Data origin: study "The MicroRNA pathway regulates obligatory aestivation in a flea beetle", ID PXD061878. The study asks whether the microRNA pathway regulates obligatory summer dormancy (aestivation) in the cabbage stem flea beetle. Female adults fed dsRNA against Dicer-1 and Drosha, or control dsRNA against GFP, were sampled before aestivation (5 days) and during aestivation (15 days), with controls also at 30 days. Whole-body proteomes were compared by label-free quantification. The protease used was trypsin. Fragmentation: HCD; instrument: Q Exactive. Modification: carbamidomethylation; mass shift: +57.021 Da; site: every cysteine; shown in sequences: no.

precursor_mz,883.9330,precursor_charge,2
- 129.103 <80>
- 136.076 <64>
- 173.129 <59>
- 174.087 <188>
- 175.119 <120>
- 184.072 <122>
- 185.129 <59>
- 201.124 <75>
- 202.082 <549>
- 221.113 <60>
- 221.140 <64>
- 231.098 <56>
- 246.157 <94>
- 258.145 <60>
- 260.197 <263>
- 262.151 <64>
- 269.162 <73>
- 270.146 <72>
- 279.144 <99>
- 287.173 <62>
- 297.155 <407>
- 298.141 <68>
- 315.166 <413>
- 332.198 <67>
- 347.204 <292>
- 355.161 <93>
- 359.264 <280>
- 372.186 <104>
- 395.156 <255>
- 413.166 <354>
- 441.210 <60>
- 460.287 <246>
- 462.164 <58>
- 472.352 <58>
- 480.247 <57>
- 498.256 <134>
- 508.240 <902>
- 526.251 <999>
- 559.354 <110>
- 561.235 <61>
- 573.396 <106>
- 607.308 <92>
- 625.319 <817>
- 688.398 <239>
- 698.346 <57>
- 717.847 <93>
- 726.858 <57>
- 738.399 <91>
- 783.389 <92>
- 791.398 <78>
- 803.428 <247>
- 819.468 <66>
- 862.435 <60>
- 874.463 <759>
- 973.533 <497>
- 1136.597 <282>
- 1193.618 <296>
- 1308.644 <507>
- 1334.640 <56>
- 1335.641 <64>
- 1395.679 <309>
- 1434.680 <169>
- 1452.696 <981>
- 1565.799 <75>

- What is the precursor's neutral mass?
  Mass (neutral) 1765.851 Da, computed as (m/z − 1.00728) × 2.

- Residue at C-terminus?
  Arginine (R).

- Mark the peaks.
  [(175.119, "y1 +R"), (246.157, "y2 +A"), (347.204, "y3 +T"), (460.287, "y4 +I"), (559.354, "y5 +V"), (688.398, "y6 +E"), (803.428, "y7 +D"), (874.463, "y8 +A"), (973.533, "y9 +V"), (1136.597, "y10 +Y"), (1193.618, "y11 +G"), (1308.644, "y12 +N[+0.9840]"), (1395.679, "y13 +S"), (698.346, "y13++"), (1452.696, "y14 +G"), (726.858, "y14++"), (1565.799, "y15 +I"), (783.389, "y15++"), (202.082, "b2 +NS"), (315.166, "b3 +I"), (372.186, "b4 +G"), (1434.680, "y14-H2O"), (717.847, "y14-H2O++"), (184.072, "b2-H2O"), (297.155, "b3-H2O"), (298.141, "b3-NH3"), (355.161, "b4-NH3"), (441.210, "b5-H2O"), (174.087, "a2"), (287.173, "a3"), (173.129, "internal SI-CO"), (201.124, "internal SI"), (258.145, "internal SIG"), (136.076, "immonium Y")]

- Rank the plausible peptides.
  NSIGSN[+0.9840]GYVADEVITAR
Estimated confidence: 0.99

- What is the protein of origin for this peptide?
  Cytosol aminopeptidase domain-containing protein (PSYICH_LOCUS10985, A0A9P0D4G5), residues 390 to 406.

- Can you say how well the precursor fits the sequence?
  Error +1.8 ppm vs. calculated m/z 883.9314.

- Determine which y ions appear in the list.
  y1, y2, y3, y4, y5, y6, y7, y8, y9, y10, y11, y12, y13, y14 and y15.